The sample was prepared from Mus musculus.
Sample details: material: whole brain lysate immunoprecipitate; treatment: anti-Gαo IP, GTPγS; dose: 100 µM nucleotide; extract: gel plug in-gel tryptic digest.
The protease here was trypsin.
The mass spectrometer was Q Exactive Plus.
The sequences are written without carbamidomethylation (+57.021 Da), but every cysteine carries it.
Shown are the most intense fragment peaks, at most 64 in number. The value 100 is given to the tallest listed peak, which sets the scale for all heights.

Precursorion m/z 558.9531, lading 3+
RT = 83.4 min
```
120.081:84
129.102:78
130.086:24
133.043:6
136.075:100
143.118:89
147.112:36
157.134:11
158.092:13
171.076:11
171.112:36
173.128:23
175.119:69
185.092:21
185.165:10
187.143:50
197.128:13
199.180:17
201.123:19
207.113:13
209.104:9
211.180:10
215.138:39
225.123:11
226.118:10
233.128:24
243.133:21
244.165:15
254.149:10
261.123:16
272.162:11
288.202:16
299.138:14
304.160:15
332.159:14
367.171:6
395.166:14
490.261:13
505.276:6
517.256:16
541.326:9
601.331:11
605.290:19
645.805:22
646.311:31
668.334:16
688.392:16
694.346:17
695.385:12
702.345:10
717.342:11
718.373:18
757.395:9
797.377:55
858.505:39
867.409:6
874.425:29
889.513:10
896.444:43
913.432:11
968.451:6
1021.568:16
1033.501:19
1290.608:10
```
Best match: GITIN[Deamidated]AAHVEYSTAAR, 0.95
Modified residues: deamidation on N5
Molecular formula: C72H115N21O25
Theoretical neutral mass: 1673.8373 Da
Error: +0.1 ppm
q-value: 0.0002
Taxon: Mus musculus
Order taken from the database: G1-I2, N5-A7, S12-A15
Peak annotations:
175.119 y1+
505.276 y5+
668.334 y6+
797.377 y7+
896.444 y8+
1033.501 y9+
517.256 y9++
1290.608 y12+
645.805 y12++
702.345 y13++
171.112 b2+
272.162 b3+
158.092 y1-NH3+
254.149 b3-H2O+
143.118 a2+
244.165 a3+
395.166 internal N[Deamidated]AAH
136.075 immonium Y
646.311 y12++ iso1